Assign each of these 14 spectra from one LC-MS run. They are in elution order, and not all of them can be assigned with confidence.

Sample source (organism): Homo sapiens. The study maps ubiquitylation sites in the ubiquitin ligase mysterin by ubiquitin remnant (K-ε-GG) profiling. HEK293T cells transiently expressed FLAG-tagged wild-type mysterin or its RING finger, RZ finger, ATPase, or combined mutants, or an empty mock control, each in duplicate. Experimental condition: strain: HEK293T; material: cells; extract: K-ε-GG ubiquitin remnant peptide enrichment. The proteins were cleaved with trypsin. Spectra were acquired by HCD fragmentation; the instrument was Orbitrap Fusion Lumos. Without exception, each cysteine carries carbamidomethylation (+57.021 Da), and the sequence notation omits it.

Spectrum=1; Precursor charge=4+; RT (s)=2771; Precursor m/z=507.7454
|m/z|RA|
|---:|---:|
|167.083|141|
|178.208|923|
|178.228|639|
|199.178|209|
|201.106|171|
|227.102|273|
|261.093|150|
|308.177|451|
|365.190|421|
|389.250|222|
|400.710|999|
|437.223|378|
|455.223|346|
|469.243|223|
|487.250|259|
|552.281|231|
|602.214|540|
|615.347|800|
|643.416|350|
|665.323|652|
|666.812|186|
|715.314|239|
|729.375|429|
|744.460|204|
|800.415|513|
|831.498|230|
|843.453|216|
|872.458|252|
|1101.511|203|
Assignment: ETK(gg)PEPMEEDLPENKK 0.90
Annotation:
308.18,y5++
389.25,y3
455.22,b3-H2O
469.24,internal K(gg)PE
552.28,b4-H2O
602.21,internal PMEED
615.35,y5
665.32,y11++
843.45,y7

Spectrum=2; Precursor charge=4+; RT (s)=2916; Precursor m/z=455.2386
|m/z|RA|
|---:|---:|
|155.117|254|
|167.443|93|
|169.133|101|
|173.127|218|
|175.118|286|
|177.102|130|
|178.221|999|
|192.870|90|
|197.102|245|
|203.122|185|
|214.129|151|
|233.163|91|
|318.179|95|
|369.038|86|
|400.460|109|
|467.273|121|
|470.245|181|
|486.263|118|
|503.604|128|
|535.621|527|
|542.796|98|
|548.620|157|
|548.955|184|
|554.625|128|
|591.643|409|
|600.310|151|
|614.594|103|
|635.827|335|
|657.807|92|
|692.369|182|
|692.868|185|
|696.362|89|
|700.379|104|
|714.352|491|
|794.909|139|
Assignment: VMGFLADK(gg)KPEQGQR 0.55 / VMGFLADKK(gg)PEQGQR 0.35
Localization is not certain.
Annotation (top candidate):
175.12,y1
203.12,a2
318.18,internal GFL
470.25,y4-H2O
486.26,internal DK(gg)K
542.80,y8++
600.31,y9++
635.83,y10++
692.37,y11++
692.87,y11++ iso1
714.35,y6

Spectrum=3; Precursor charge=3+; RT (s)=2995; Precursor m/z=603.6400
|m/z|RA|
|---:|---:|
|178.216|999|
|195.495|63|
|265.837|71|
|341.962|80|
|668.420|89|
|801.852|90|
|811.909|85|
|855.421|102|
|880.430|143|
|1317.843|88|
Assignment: VSK(gg)NEEKPVQMMFK 0.40 / VSKNEEK(gg)PVQMMFK 0.15
Localization is not certain.
Annotation (top candidate):
811.91,y12++
855.42,y13++
880.43,y7

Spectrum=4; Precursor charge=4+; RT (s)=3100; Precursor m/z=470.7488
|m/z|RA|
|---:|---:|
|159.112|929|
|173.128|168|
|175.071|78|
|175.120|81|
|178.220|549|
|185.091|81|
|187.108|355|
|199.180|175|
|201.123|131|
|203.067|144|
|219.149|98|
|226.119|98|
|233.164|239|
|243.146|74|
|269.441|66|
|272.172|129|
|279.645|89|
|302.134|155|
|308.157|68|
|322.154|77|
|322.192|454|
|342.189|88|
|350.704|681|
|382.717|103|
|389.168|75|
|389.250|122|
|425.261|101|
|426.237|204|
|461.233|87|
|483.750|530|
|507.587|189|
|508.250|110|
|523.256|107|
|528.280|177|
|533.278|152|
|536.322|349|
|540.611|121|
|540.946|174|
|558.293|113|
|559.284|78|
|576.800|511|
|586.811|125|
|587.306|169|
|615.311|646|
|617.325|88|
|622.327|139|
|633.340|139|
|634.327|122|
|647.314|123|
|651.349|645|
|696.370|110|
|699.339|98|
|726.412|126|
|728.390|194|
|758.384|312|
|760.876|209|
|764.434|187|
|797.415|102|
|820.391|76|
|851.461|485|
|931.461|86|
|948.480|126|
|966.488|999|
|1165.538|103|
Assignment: K(gg)KDEISVDSLDFNKK 0.85 / KK(gg)DEISVDSLDFNKK 0.15
Localization is not certain.
Annotation (top candidate):
159.11,internal SV-CO
173.13,internal IS-CO
175.07,internal DS-CO
187.11,internal SV
201.12,internal IS
203.07,internal DS
243.15,internal NK
302.13,internal SVD
308.16,b4++
382.72,y6++
389.17,internal SVDS
389.25,y3
426.24,y7++
483.75,y8++
533.28,y9++
536.32,y4
576.80,y10++
615.31,b4
633.34,y11++
634.33,y5-NH3
651.35,y5
728.39,b5
764.43,y6
797.42,b6-H2O
851.46,y7
948.48,y8-H2O
966.49,y8

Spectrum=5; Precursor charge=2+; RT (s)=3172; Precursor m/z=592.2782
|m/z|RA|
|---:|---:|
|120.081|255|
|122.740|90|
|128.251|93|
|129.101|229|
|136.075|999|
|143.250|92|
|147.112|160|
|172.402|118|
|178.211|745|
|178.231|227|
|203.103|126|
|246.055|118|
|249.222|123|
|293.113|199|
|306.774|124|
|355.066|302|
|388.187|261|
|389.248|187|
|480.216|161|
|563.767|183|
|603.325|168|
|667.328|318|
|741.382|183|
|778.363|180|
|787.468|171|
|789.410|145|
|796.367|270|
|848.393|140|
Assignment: (pyro)-QLYEMM(ox)K(gg)K 0.60 / (pyro)-QLYEM(ox)MK(gg)K 0.40
Localization is not certain.
Annotation (top candidate):
129.10,y1-H2O
136.08,immonium Y
147.11,y1
388.19,b3
389.25,y2
480.22,y6++
603.33,y4-CH4SO
667.33,y4
778.36,y5-H2O
796.37,y5

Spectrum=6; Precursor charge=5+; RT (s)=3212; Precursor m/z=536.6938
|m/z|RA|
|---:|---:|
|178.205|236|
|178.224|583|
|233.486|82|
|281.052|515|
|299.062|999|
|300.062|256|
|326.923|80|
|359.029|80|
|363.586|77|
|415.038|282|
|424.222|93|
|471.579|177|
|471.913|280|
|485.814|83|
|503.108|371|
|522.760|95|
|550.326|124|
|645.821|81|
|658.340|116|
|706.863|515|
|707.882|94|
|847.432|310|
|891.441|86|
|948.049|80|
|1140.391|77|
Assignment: SAK(gg)IVVHLHPAPPNKEPGPFQSSK 0.60
Annotation:
424.22,y8++
471.58,y13+++
471.91,y13+++ iso1
550.33,b9++
658.34,y12++
706.86,y13++
847.43,y8

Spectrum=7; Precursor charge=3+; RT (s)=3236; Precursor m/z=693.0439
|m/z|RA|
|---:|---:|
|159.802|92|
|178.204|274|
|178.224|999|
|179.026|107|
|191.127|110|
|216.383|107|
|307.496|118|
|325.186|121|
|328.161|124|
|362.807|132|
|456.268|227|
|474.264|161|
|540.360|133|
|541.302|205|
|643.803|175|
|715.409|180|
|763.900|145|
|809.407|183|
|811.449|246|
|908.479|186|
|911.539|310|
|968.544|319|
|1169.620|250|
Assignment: K(gg)QAVGPGGVNSGPVQIVNNK 0.90
Annotation:
325.19,internal PVQ
328.16,internal VNN
456.27,y8++
474.26,y4
541.30,b4
715.41,y6
809.41,b8
908.48,b9
911.54,y8
968.54,y9
1169.62,y11

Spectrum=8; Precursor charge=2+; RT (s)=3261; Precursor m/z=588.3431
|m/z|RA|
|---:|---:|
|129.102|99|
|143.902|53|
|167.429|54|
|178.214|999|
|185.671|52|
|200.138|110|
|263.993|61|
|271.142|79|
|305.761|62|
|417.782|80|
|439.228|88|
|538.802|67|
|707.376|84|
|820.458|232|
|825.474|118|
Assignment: LK(gg)IVQEFGK 0.90
Annotation:
129.10,y1-H2O
707.38,y6
820.46,y7
825.47,b6

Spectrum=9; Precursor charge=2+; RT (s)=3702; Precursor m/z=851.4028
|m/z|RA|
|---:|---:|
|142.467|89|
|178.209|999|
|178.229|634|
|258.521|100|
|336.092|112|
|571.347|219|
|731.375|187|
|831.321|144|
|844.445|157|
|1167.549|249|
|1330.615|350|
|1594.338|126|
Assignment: EK(gg)YCYICPDIVK 0.90
Annotation:
571.35,y5
731.38,y6
1167.55,y9
1330.62,y10

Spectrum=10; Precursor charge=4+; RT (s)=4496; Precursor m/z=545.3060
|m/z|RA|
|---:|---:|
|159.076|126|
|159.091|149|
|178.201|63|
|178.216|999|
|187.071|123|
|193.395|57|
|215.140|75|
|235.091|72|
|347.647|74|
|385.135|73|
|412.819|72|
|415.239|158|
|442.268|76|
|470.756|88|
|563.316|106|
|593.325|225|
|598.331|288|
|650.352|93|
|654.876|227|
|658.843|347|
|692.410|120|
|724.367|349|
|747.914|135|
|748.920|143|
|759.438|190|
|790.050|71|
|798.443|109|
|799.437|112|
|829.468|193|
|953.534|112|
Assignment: VQEIITWLK(gg)GHPVSTLSR 0.90
Annotation:
159.09,immonium W
563.32,y5
598.33,y10++
654.88,y11++
747.91,y12++
759.44,y7
798.44,y13++
799.44,b13-H2O++
953.53,y9

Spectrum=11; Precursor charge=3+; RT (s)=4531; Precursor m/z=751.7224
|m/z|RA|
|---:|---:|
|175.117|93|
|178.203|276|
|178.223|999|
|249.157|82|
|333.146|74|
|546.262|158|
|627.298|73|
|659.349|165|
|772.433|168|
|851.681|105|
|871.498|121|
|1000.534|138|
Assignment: YLQSEK(gg)GYAVEVLLEQNR 0.90
Annotation:
175.12,y1
249.16,a2
546.26,y4
659.35,y5
772.43,y6
871.50,y7
1000.53,y8

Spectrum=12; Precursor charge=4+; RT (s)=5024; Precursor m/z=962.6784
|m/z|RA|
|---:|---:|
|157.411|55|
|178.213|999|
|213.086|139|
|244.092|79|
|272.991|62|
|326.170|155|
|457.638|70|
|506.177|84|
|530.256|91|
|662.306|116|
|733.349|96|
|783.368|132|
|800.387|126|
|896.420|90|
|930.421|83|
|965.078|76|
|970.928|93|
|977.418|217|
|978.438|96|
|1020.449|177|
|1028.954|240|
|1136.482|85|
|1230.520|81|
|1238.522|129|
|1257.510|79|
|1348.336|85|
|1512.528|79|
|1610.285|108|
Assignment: QSVDGK(gg)APLATGEDDDDEVPDLVENFDEASKNEAN 0.60
Annotation:
326.17,internal EVP
662.31,y6
733.35,y7
783.37,b7-NH3
800.39,b7
896.42,y16++
977.42,y9
1020.45,b19-NH3++
1028.95,b19++
1238.52,y11

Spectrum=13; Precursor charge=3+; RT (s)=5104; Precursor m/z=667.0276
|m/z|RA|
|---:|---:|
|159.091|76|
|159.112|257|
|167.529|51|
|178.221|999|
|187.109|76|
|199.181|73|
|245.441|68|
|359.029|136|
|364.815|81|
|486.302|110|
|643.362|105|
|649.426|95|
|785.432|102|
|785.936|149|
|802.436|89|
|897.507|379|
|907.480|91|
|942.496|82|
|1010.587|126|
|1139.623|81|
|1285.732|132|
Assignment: SVGWGNIFQLPFK(gg)HVR 0.90
Annotation:
159.09,immonium W
159.11,a2
187.11,b2
643.36,y9++
785.43,y12++
785.94,y12++ iso1
897.51,y6
1010.59,y7
1285.73,y9

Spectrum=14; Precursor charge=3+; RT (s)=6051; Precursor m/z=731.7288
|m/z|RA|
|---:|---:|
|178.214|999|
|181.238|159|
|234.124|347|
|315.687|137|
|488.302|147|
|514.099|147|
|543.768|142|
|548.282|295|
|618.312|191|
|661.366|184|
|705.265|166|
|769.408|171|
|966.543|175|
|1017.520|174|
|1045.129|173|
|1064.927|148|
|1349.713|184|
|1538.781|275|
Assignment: NFPALLSTGEFLK(gg)LPFER 0.90
Annotation:
234.12,a2
548.28,y4
661.37,y5
769.41,y12++
966.54,y16++
1349.71,y10